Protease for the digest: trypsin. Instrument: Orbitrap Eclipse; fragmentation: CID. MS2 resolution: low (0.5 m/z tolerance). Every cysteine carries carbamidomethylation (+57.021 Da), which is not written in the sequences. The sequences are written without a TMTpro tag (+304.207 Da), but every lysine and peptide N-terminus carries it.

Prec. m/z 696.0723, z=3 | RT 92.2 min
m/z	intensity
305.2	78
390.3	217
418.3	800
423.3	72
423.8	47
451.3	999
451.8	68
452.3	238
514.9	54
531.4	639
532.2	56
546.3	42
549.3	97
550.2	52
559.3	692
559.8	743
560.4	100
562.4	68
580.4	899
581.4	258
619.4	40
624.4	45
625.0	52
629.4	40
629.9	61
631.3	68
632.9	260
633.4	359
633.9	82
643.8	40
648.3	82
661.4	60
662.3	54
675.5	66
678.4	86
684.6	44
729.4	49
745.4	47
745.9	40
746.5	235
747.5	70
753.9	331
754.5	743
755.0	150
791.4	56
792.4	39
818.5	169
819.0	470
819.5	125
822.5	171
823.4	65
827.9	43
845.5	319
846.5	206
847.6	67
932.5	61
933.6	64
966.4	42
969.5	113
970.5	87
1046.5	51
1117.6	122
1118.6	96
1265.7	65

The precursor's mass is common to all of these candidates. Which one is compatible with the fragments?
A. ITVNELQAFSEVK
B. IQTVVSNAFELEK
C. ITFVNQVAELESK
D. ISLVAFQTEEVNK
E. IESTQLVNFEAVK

Option: B; peptide: IQTVVSNAFELEK. The number of matched b and y ions is 3 for A, 11 for B, 4 for C, 3 for D and 4 for E.

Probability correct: 99%
Fragment matches: 390.3: a1 | 418.3: b1 | 451.3: y1 | 514.9: b7-H2O++ | 546.3: b2 | 559.3: b8++ | 562.4: y2-H2O | 580.4: y2 | 581.4: y2 M+1 | 619.4: a3 | 629.4: b3-H2O | 632.9: b9++ | 675.5: y3-H2O | 729.4: b4-NH3 | 746.5: b4 | 747.5: b4 M+1 | 753.9: b11++ | 818.5: b12++ | 822.5: y4 | 823.4: y4 M+1 | 845.5: b5 | 846.5: b5 M+1 | 932.5: b6 | 969.5: y5 | 970.5: y5 M+1 | 1046.5: b7 | 1117.6: b8 | 1118.6: b8 M+1